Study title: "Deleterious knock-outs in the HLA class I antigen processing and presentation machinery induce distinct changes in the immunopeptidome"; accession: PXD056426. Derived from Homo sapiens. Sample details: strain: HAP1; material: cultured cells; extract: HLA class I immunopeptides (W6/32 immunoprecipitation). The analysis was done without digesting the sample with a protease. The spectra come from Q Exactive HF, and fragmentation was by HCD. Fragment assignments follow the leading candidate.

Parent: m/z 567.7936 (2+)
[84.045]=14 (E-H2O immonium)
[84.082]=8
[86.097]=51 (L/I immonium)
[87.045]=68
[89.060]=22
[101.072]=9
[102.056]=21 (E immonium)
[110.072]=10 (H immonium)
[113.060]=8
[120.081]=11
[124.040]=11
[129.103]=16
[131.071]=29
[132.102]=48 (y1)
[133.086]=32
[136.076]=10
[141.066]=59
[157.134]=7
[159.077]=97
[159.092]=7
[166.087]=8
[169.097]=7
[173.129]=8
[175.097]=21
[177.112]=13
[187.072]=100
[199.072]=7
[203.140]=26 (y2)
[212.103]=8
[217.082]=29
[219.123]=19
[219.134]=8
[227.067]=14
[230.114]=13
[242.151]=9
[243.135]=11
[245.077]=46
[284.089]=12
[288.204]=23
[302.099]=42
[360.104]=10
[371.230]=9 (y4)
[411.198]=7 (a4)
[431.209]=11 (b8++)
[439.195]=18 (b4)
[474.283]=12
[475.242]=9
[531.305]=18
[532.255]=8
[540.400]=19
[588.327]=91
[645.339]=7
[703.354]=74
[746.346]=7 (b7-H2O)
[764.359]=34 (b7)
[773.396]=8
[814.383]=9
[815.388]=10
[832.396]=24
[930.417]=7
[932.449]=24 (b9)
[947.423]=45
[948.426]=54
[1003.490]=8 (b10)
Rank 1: TEAHPIDPAAL
Assignment confidence: very high
Other contenders: none close
Theoretical neutral mass: 1133.5717 Da; Error: +0.8 ppm; Intensity explained: 19%; Bond coverage: 5 of 10; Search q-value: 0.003; Source protein: ER degradation-enhancing alpha-mannosidase-like protein 2 (EDEM2, Q9BV94); Position in protein: 475-485; Measured neutral mass: 1133.573 Da; Order not fixed by the main ion series: T1-H4, P5-D7
Likely co-fragmented peptide: GEDEDGGWRL, charge 2, m/z 567.25; its peaks: b2 187.072, y2 288.204, b3 302.099, y3 474.283, y4 531.305, y5 588.327, y6 703.354, y7 832.396, y8 947.423